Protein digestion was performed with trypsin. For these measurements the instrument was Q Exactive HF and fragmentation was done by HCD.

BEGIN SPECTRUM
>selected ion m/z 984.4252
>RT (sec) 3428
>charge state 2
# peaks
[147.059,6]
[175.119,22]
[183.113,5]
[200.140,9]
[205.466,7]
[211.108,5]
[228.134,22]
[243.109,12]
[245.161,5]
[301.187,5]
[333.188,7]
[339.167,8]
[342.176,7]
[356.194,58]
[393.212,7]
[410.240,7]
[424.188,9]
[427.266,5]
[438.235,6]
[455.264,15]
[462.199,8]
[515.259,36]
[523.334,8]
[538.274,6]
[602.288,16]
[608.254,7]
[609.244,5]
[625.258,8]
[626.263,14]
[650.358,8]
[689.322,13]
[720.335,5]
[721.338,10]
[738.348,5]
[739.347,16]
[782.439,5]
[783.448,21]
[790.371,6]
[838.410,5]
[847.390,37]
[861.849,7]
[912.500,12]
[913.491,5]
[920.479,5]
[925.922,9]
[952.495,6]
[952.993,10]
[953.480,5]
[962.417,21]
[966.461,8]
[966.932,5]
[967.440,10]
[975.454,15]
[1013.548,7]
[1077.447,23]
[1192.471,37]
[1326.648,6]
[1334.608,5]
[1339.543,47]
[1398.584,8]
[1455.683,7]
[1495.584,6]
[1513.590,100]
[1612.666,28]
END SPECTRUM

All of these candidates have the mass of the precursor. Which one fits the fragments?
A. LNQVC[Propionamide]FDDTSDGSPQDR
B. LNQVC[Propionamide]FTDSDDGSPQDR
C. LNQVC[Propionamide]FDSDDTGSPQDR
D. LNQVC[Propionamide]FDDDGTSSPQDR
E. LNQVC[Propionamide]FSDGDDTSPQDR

Best fit: D

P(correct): 0.99
Interpreted peaks: y13 = 1513.590 | b3 = 356.194 | y12 = 1339.543 | y8 = 847.390 | y11 = 1192.471 | y4 = 515.259 | y14 = 1612.666 | y10 = 1077.447 | b2 = 228.134 | y1 = 175.119 | y9 = 962.417 | y5 = 602.288 | b4 = 455.264 | y6 = 689.322 | internal-NQ = 243.109 | a2 = 200.140 | b3-NH3 = 339.167 | y15-H2O^2 = 861.849 | internal-NQV = 342.176 | y7 = 790.371 | y13-H2O = 1495.584 | b4-NH3 = 438.235 | a4 = 427.266 | b2-NH3 = 211.108